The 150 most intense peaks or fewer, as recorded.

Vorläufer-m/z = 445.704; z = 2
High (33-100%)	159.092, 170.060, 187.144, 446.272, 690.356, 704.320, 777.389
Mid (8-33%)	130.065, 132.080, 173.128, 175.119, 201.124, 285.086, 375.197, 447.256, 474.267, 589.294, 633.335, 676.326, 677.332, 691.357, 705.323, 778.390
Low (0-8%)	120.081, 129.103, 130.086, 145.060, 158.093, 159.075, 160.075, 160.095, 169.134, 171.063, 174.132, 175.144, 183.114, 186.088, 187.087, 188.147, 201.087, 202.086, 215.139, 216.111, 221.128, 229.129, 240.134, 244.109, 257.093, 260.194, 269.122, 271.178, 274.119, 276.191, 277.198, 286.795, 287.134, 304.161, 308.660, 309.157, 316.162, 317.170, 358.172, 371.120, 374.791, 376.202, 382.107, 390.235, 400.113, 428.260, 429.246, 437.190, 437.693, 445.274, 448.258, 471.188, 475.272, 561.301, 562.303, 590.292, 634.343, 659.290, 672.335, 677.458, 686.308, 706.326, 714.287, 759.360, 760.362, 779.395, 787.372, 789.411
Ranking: {"WDDVAER": "99%"}
Modifications: none
Formula: C38H55N11O14
Matched intensity: 27%
Cleavages seen: 6 of 6
From protein: Replicative DNA helicase DnaB (dnaB, Q8X5V3)
Protein positions: 48-54
Labelled peaks: imm. W (159.092) | y6 (704.320) | y1 (175.119) | y5 (589.294) | y4 (474.267) | y3 (375.197) | y6+i (705.323) | y5+i (590.292) | prec-NH3^2 (437.190) | prec-NH3^2+i (437.693) | y4+i (475.272) | y1-NH3 (158.093) | y2 (304.161) | imm. W+i (160.095) | y3+i (376.202) | y6+2i (706.326) | y2-NH3 (287.134) | y3-NH3 (358.172) | y6-H2O (686.308) | a2 (274.119)

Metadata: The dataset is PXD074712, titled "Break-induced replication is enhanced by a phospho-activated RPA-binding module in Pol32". The study covers Escherichia coli and Saccharomyces cerevisiae. The sample: material: recombinant Trx-Pol32 RBM (aa 248-264) fusion protein expressed in E. coli; treatment: in vitro kinase reaction with TAP-tagged Cdc7. Proteins were digested with trypsin. Precursors were fragmented using HCD; instrument: Orbitrap Exploris 480.